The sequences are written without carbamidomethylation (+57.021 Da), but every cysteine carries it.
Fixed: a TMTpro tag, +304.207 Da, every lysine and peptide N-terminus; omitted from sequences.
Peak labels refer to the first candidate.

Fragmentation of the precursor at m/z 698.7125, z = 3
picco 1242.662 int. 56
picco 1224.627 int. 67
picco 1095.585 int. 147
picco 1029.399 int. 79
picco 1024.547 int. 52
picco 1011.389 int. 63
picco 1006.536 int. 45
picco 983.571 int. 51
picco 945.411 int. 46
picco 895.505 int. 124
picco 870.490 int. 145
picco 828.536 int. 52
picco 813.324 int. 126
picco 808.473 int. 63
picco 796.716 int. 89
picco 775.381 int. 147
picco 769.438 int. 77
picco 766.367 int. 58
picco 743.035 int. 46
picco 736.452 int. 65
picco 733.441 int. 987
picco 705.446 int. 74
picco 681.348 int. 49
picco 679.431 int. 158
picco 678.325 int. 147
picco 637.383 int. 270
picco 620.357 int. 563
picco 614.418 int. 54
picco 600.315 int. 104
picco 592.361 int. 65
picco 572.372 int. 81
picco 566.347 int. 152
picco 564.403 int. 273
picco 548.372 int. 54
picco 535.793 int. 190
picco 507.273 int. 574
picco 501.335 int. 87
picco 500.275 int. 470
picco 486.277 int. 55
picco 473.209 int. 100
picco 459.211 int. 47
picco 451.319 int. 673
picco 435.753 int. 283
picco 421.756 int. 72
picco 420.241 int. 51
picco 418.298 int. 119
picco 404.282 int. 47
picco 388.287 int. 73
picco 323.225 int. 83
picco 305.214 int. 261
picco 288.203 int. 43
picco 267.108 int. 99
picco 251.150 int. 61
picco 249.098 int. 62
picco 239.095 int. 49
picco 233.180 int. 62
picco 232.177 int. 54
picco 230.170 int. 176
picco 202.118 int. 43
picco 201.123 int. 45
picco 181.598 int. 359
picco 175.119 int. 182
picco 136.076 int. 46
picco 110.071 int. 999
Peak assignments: 110.071 -> immonium H; 249.098 -> int HE-H2O; 251.150 -> int LH; 267.108 -> int HE; 305.214 -> whole tag; 435.753 -> b5²⁺; 451.319 -> y1; 500.275 -> b6²⁺; 507.273 -> b2; 535.793 -> b7²⁺; 564.403 -> y2; 592.361 -> a3; 600.315 -> b8²⁺; 620.357 -> b3; 679.431 -> y3; 681.348 -> y9²⁺; 705.446 -> a4; 733.441 -> b4; 808.473 -> y4; 895.505 -> y5; 1006.536 -> y6-H2O; 1024.547 -> y6; 1095.585 -> y7; 1224.627 -> y8
Matches:
1. SDILHEAESEDLK, firm, 99%
Formula: C78[13C]14H150N18[15N]4O32
Monoisotopic mass: 2093.1138 Da
Intensity explained: 64%
Protein's organism: Mus musculus
Observed mass: 2093.116 Da
Stretches of unproven order: S1-D2

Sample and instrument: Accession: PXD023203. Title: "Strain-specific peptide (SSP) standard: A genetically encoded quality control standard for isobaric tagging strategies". Sampled organism(s): Mus musculus. Sample conditions: material: liver; mixed channels: liver from 8 mouse strains (129S1/SvImJ, A/J, C57BL/6J, CAST/EiJ, NOD/ShiLtJ, NZO/HlLtJ, PWK/PhJ, WSB/EiJ). enzyme=trypsin. Precursors were fragmented using HCD; instrument: Orbitrap Eclipse.